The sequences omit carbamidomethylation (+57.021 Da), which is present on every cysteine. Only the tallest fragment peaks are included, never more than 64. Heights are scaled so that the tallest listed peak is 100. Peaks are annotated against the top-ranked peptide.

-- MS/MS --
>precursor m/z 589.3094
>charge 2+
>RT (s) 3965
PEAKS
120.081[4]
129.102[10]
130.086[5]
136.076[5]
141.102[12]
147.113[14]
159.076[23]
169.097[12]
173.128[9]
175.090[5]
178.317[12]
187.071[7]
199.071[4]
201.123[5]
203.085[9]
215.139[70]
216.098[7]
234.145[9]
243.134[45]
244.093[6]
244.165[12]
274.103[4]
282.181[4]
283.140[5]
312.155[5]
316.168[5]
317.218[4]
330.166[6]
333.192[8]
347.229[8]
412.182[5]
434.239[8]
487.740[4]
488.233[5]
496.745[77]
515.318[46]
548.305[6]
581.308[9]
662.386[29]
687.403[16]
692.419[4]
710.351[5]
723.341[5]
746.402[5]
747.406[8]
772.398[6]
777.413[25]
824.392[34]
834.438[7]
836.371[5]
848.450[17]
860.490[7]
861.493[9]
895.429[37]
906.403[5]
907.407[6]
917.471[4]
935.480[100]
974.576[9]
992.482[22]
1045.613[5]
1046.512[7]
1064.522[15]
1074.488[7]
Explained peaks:
m/z 147.113: y1+ +K
m/z 234.145: y2+ +S
m/z 347.229: y3+ +L
m/z 515.318: y5+ +PA
m/z 662.386: y6+ +F
m/z 777.413: y7+ +D
m/z 848.450: y8+ +A
m/z 935.480: y9+ +S
m/z 1064.522: y10+ +E
m/z 243.134: b2+ +LE
m/z 330.166: b3+ +S
m/z 129.102: y1-H2O+
m/z 130.086: y1-NH3+
m/z 917.471: y9-H2O+
m/z 1046.512: y10-H2O+
m/z 312.155: b3-H2O+
m/z 215.139: a2+
m/z 141.102: internal PA-CO
m/z 159.076: internal SA
m/z 169.097: internal PA
m/z 173.128: internal LS-CO
m/z 201.123: internal LS
m/z 274.103: internal SAD
m/z 282.181: internal PAL
m/z 316.168: internal FPA
m/z 120.081: immonium F
Best match: LESADFPALSK - secure, 99%
Chemical formula: C53H84N12O18; Measured neutral mass: 1176.604 Da; Order taken from the database: P7-A8
Probably co-isolated: DAPANEFTWK, 2+, precursor 589.78. Ions: b2+ 187.071, y2+ 333.192, y3+ 434.239, y4+ 581.308, y5+ 710.351, y6+ 824.392, y7+ 895.429, y8+ 992.482

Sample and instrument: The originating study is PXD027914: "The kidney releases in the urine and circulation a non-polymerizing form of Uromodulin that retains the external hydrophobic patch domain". Protease for the digest: trypsin. Precursor fragmentation: HCD.